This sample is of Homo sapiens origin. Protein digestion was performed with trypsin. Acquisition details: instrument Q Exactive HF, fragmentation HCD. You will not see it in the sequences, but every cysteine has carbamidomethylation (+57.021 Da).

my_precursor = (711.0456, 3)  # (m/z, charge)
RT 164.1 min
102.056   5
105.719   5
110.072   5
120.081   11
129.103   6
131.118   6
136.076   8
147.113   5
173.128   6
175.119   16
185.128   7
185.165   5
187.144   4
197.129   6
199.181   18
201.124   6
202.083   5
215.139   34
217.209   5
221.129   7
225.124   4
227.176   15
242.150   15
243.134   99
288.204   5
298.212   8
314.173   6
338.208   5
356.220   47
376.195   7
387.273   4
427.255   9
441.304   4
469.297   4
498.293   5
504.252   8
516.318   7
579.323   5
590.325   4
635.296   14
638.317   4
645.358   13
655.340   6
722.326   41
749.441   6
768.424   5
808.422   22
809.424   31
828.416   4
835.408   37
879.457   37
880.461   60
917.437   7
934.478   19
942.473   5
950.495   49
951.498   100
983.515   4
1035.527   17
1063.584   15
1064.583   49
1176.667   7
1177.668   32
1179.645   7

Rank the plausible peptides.
LQNLDALTNLTVLSMQSNR [0.99]

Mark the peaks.
y1 = 175.119, b2-NH3 = 225.124, b2 = 242.150, y3 = 376.195, y4 = 504.252, y5 = 635.296, b6-NH3 = 638.317, b6 = 655.340, y6 = 722.326, b7 = 768.424, y7 = 835.408, y16-H2O++ = 879.457, y8 = 934.478, b9 = 983.515, y9 = 1035.527, b11-H2O = 1179.645
Probably mixed in: LELLAAYEEVIR [z=2] - b2 = 243.134, y2 = 288.204, b3 = 356.220, y3 = 387.273, y5 = 645.358, y6 = 808.422, y8 = 950.495, y9 = 1063.584, y10 = 1176.667